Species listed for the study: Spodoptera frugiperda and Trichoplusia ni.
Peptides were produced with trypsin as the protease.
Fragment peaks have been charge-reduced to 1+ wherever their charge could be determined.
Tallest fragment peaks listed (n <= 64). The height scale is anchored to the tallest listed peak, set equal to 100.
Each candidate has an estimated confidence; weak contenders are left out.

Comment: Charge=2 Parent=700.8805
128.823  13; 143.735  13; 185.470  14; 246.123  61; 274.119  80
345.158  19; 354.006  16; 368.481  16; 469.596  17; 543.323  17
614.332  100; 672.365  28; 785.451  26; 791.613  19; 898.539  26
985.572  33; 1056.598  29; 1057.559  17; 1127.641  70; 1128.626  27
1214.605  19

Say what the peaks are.
543.32 y5, 672.37 y6 +E, 785.45 y7 +L, 898.54 y8 +L, 985.57 y9 +S, 1056.60 y10 +A, 1127.64 y11 +A, 274.12 b2 +SW, 345.16 b3 +A, 246.12 a2

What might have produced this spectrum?
SWAASLLEALSPR
Posterior probability: 99%

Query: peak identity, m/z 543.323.
You are looking at y5 at m/z 543.323, which corresponds to the last 5 residues (ALSPR), charge 1+.